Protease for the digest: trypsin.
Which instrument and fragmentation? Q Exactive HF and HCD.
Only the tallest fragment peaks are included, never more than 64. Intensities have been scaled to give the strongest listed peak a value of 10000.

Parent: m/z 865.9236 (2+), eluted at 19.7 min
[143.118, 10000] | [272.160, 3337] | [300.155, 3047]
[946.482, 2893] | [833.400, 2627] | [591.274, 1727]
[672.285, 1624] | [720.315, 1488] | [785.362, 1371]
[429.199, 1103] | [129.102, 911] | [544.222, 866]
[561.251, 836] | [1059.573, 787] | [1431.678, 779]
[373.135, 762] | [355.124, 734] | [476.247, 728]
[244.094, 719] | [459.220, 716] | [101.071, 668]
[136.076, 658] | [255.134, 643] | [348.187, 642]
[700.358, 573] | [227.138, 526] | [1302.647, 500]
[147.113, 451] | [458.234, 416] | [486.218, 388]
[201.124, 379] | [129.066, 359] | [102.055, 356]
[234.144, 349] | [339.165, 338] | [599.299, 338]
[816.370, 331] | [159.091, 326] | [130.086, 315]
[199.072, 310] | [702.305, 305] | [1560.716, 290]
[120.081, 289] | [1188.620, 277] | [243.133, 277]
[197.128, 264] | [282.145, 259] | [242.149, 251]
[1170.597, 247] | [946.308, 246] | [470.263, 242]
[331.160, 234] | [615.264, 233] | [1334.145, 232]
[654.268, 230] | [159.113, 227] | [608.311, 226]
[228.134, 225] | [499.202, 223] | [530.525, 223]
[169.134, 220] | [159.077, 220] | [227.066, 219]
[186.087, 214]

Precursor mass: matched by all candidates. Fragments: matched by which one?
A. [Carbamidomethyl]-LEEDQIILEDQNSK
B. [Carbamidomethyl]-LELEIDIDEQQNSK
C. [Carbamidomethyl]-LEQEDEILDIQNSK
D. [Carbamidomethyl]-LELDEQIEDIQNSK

Answer: A
Ion types: b and y; matched: 17 for A, 7 for B, 9 for C and 10 for D.

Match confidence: 85%
Fragment matches: 147.113 -> y1 +K | 234.144 -> y2 +S | 348.187 -> y3 +N | 476.247 -> y4 +Q | 591.274 -> y5 +D | 720.315 -> y6 +E | 833.400 -> y7 +L | 946.482 -> y8 +I | 1059.573 -> y9 +I | 1302.647 -> y11 +DQ | 1431.678 -> y12 +E | 1560.716 -> y13 +E | 300.155 -> b2 +[Carbamidomethyl]-LE | 429.199 -> b3 +E | 544.222 -> b4 +D | 672.285 -> b5 +Q | 785.362 -> b6 +I | 129.102 -> y1-18 | 130.086 -> y1-17 | 331.160 -> y3-17 | 458.234 -> y4-18 | 459.220 -> y4-17 | 702.305 -> y6-18 | 816.370 -> y7-17 | 1170.597 -> y10-17 | 282.145 -> b2-18 | 654.268 -> b5-18 | 143.118 -> a1 | 272.160 -> a2 | 242.149 -> int(QI) | 243.133 -> int(LE) | 244.094 -> int(DQ) | 355.124 -> int(EDQ-18) | 373.135 -> int(EDQ) | 470.263 -> int(DQII) | 486.218 -> int(EDQI) | 101.071 -> imm. Q | 102.055 -> imm. E